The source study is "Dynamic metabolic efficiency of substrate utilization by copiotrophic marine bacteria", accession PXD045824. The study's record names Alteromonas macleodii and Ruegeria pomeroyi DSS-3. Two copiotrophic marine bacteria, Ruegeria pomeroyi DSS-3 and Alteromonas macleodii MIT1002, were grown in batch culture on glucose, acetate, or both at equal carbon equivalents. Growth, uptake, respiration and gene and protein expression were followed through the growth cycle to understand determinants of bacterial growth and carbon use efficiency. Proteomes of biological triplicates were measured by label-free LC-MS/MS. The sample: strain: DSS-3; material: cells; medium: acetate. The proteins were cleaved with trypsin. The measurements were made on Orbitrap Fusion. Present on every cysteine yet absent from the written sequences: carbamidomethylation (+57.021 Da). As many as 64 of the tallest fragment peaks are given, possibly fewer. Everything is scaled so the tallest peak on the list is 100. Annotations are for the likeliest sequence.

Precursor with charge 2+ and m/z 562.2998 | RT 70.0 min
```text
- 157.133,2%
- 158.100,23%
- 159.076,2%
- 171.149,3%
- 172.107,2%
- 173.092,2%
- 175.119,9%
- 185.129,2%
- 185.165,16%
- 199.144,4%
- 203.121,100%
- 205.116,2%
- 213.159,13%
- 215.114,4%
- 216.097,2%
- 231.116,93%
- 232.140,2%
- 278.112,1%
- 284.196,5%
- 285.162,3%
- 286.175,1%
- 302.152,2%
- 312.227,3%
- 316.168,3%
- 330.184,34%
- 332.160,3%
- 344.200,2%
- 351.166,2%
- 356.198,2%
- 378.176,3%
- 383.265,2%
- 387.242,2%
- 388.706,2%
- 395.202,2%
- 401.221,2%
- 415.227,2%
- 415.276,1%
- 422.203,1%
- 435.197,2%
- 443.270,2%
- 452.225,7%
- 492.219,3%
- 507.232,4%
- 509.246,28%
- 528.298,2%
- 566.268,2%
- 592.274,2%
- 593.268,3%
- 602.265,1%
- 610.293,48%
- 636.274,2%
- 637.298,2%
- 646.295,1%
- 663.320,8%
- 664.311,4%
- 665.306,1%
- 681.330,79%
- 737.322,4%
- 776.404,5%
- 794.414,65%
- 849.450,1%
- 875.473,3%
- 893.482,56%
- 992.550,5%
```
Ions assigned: 175.12 is y1, 232.14 is y2, 395.20 is y3, 452.23 is y4, 509.25 is y5, 610.29 is y6, 681.33 is y7, 794.41 is y8, 893.48 is y9, 992.55 is y10, 231.12 is b2, 330.18 is b3, 443.27 is b4, 215.11 is y2-NH3, 378.18 is y3-NH3, 435.20 is y4-NH3, 492.22 is y5-NH3, 593.27 is y6-NH3, 663.32 is y7-H2O, 332.16 is y7-H2O^2, 776.40 is y8-H2O, 388.71 is y8-H2O^2, 875.47 is y9-H2O, 203.12 is a2, 415.28 is a4, 157.13 is int LA-CO, 159.08 is int TG, 171.15 is int VV-CO, 173.09 is int AT, 185.13 is int LA, 185.17 is int VL-CO, 199.14 is int VV, 213.16 is int VL, 216.10 is int TGG, 278.11 is int GGY, 284.20 is int VLA, 286.18 is int LAT, 312.23 is int VVL, 383.27 is int VVLA
Call: MVVLATGGYGR
Posterior probability: 99%
PTMs: none
Share of listed intensity explained: 90%
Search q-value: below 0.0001
From protein: Succinate dehydrogenase flavoprotein subunit (sdhA, Q5LXE8)
Protein positions: 201-211
Precursor neutral mass: 1122.585 Da
Residues the ladder does not order: none